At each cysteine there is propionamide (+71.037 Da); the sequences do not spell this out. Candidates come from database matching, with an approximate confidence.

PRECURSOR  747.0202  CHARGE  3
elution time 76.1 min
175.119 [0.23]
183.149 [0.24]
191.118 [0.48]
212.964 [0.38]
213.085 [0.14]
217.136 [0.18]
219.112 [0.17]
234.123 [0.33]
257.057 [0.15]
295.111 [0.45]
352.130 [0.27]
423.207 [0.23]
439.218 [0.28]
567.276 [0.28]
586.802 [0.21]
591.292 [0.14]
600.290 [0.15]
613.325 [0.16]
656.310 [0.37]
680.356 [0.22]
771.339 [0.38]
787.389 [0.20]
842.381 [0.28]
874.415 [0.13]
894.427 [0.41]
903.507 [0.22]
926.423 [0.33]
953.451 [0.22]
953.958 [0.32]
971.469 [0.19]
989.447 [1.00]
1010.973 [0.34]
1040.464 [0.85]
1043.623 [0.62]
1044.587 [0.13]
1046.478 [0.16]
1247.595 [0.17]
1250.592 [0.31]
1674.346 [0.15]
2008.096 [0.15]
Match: FADTRPWDPLNDMIQYEK
Confidence in the match: very high
Lower-ranked matches: nothing close
PTMs: none; Calculated monoisotopic mass: 2238.0416 Da; Intensity explained: 54%; From protein: Oxysterol-binding protein (OSBPL8, A0A3Q1LU41); Species: Bos taurus; Residues whose order the peaks leave open: T4-R5, P6-W7, P9-L10, D12-M13, Y16-K18
Assignments:
175.119 [0.23] [?]
183.149 [0.24] [?]
191.118 [0.48] [a2]
212.964 [0.38] [?]
213.085 [0.14] [int(DP)]
217.136 [0.18] [?]
219.112 [0.17] [b2]
234.123 [0.33] [?]
257.057 [0.15] [?]
295.111 [0.45] [?]
352.130 [0.27] [?]
423.207 [0.23] [?]
439.218 [0.28] [y3]
567.276 [0.28] [y4]
586.802 [0.21] [?]
591.292 [0.14] [b5]
600.290 [0.15] [b10^2]
613.325 [0.16] [?]
656.310 [0.37] [?]
680.356 [0.22] [y5]
771.339 [0.38] [b13-H2O^2]
787.389 [0.20] [?]
842.381 [0.28] [?]
874.415 [0.13] [b7]
894.427 [0.41] [y14-NH3^2]
903.507 [0.22] [?]
926.423 [0.33] [y7]
953.451 [0.22] [y15^2]
953.958 [0.32] [y15^2 M+1]
971.469 [0.19] [?]
989.447 [1.00] [b8]
1010.973 [0.34] [y16^2]
1040.464 [0.85] [y8]
1043.623 [0.62] [?]
1044.587 [0.13] [?]
1046.478 [0.16] [y17^2]
1247.595 [0.17] [?]
1250.592 [0.31] [y10]
1674.346 [0.15] [?]
2008.096 [0.15] [?]

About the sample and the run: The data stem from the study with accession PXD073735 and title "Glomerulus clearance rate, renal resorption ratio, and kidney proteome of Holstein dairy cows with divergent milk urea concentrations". Sampled organism(s): Bos taurus. The peptides result from digestion with trypsin. Spectra were acquired on Q Exactive HF.